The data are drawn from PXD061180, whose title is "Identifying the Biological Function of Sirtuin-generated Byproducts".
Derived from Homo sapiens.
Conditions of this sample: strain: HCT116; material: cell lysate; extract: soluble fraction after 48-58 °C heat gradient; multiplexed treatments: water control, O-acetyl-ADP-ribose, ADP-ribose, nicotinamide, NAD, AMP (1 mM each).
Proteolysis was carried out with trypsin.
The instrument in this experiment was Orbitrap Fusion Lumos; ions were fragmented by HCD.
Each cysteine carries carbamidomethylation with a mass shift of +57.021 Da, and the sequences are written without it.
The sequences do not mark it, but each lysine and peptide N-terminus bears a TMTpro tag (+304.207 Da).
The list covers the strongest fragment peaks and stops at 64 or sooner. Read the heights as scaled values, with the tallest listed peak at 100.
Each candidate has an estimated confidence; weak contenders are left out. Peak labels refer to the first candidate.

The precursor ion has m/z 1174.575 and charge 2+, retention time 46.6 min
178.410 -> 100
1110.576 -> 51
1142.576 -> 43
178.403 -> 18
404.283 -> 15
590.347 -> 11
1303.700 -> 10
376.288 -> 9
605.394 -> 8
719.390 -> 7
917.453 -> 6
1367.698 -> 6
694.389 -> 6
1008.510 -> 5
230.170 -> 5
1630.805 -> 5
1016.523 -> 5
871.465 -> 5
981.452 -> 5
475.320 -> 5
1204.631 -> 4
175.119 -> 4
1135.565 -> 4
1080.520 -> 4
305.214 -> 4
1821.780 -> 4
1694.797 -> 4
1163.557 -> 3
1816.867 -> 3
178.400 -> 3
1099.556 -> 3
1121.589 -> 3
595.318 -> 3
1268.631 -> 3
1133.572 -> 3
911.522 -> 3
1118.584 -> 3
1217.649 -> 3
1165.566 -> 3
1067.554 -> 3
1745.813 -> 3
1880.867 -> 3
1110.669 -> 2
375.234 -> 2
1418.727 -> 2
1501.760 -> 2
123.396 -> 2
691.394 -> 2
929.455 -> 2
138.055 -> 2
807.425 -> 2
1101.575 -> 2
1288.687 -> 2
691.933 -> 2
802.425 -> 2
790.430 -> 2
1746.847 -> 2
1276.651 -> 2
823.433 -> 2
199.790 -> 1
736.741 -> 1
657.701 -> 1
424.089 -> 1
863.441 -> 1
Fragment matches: 175.119 is y1 +R, 375.234 is y3 +SI, 595.318 is y5 +GY, 694.389 is y6 +V, 823.433 is y7 +E, 1008.510 is y9 +GQ, 1121.589 is y10 +L, 1268.631 is y11 +M[Oxidation], 1367.698 is y12 +V, 404.283 is b1 +V, 475.320 is b2 +A, 590.347 is b3 +D, 719.390 is b4 +E, 981.452 is b6 +M[Oxidation]D, 1080.520 is b7 +V, 1204.631 is y11-CH4SO, 1303.700 is y12-CH4SO, 1418.727 is y13-CH4SO, 1694.797 is y15-CH4SO, 1880.867 is y17-CH4SO, 802.425 is b5-CH4SO, 917.453 is b6-CH4SO, 1016.523 is b7-CH4SO, 1163.557 is b8-CH4SO, 1746.847 is b14-CH4SO, 376.288 is a1, 691.394 is a4, 1142.576 is parent-CH4SO++, 1165.566 is parent-H2O++, 305.214 is intact tag
Top candidate: VADEM[Oxidation]DVM[Oxidation]LGQEVGYSIR
Estimated confidence: 99%
PTMs: oxidation on M5 and oxidation on M8; Formula: C93[13C]7H163N23[15N]2O35S2; Theoretical neutral mass: 2347.1360 Da; Cleavages seen: 13 of 17; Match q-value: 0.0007; Protein match: ATP-dependent RNA helicase DHX15 (DHX15, O43143); Position in protein: 205-222; Neutral mass: 2347.135 Da